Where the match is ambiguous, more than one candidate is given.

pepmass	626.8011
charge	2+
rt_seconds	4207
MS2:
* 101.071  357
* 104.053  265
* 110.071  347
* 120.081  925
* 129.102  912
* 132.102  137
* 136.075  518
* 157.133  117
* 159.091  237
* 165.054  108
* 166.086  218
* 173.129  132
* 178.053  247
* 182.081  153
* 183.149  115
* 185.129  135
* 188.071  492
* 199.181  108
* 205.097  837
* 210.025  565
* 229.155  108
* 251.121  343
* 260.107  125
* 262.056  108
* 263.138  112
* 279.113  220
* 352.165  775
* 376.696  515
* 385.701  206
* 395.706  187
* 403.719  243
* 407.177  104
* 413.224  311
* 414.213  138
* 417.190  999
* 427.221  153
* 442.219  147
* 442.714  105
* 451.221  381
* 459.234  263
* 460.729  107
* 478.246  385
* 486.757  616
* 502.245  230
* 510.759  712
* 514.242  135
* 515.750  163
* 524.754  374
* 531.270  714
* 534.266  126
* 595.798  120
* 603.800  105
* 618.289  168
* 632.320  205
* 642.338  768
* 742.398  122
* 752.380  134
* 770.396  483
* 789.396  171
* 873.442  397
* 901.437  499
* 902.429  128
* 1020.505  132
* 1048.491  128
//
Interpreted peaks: immonium Q (101.071); immonium M (104.053); immonium F (120.081); immonium W (159.091); y1 (205.097); MF-CO internal (251.121); QM internal (260.107); MF internal (279.113); y2 (352.165); b6-H2O++ (376.696); b6++ (385.701); QMF internal (407.177); b3 (417.190); b7-H2O++ (442.219); b7++ (451.221); b4 (514.242); b8-H2O++ (515.750); b8++ (524.754); parent-NH3++ (618.289); PKQMF internal (632.320); b5 (642.338); a6 (742.398); b6-H2O (752.380); b6 (770.396); a7 (873.442); b7 (901.437)
Proposed sequence: RMEPKQMFW
Assignment confidence: high
Modifications: none | Calculated mass: 1251.5893 Da | Mass error: -1.3 ppm | Share of listed intensity explained: 50% | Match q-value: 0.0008 | From protein: Acyl-coenzyme A thioesterase 8 (ACOT8, O14734) | Residues: 200-208 | Organism: Homo sapiens | Measured neutral mass: 1251.588 Da | Residues whose order the peaks leave open: R1-E3

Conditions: Taxonomy: Homo sapiens. Sample details: material: prefrontal cortex, sarkosyl-insoluble filament extract; clinical group: FTLD-TDP type C; extract: sarkosyl-insoluble, chymotrypsin digest; fraction: 4. Enzymatic digestion was performed using chymotrypsin. Recorded with HCD fragmentation (instrument: Q Exactive Plus).